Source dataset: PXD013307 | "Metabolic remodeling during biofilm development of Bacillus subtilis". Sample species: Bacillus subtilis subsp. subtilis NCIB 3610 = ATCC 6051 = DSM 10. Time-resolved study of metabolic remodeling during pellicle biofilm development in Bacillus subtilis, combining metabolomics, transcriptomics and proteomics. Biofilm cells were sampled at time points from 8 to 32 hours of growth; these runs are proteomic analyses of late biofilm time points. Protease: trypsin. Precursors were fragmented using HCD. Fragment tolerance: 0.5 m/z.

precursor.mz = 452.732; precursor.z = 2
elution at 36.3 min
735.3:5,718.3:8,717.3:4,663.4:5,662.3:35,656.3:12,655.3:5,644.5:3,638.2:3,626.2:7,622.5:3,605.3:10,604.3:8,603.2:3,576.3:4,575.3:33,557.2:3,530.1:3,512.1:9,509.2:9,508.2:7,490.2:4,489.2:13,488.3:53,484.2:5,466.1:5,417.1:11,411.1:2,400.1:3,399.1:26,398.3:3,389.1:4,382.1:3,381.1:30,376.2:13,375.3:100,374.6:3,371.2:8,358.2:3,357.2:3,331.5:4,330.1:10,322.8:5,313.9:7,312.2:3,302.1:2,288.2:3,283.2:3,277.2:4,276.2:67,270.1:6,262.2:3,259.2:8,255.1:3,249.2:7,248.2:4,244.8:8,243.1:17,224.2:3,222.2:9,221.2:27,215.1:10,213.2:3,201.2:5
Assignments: 276.2 y2, 375.3 y3, 488.3 y4, 575.3 y5, 662.3 y6, 243.1 b2, 330.1 b3, 417.1 b4, 259.2 y2-NH3, 357.2 y3-H2O, 358.2 y3-NH3, 312.2 b3-H2O, 399.1 b4-H2O, 512.1 b5-H2O, 215.1 a2, 302.1 a3, 376.2 y3 iso1, 489.2 y4 iso1, 576.3 y5 iso1, 663.4 y6 iso1
Top candidate: [Gln->pyro-Glu]-QMSSLVTR
Assignment confidence: firm, 99%
Calculated monoisotopic mass: 903.4484 Da | Bonds covered: 5 of 7 | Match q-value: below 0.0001 | Taxon: Bacillus subtilis | Observed mass: 903.449 Da | Residues whose order the peaks leave open: Q1-M2, T7-R8